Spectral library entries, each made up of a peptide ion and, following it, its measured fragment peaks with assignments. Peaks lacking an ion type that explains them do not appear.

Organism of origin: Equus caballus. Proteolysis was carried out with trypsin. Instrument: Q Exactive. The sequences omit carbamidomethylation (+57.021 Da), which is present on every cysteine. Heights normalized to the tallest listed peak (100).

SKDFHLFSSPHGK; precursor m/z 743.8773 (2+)
204.1345	86	y2
216.1343	42	b2
331.1614	56	b3
341.1932	66	y3
438.2458	100	y4
587.2896	49	a5
612.3089	57	y6
615.2877	48	b5
700.3770	41	a6
728.3698	47	b6
759.3796	96	y7
872.4622	75	y8
1009.5130	46	y9
Probability correct: 0.99

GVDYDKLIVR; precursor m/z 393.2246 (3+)
136.0759	100	Imm-Y
158.0925	4	y1-NH3
175.1191	32	y1
387.2719	5	y3
500.3546	9	y4
628.4526	4	y5
743.4772	4	y6
Probability correct: 0.99

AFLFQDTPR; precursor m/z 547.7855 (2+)
158.0923	4	y1-NH3
175.1191	18	y1
191.1180	100	a2
219.1130	68	b2
233.1650	27	internal FL-CO
244.0929	4	internal QD
255.1453	25	y2-NH3
261.1599	9	internal FL
272.1718	19	y2
276.1342	7	internal FQ
332.1971	10	b3
356.1919	4	y3-NH3
373.2195	39	y3
391.1605	3	internal FQD
488.2468	21	y4
598.2960	4	y5-H2O
599.2782	8	y5-NH3
616.3052	40	y5
746.3506	3	y6-NH3
763.3738	56	y6
876.4575	34	y7
Probability correct: 0.99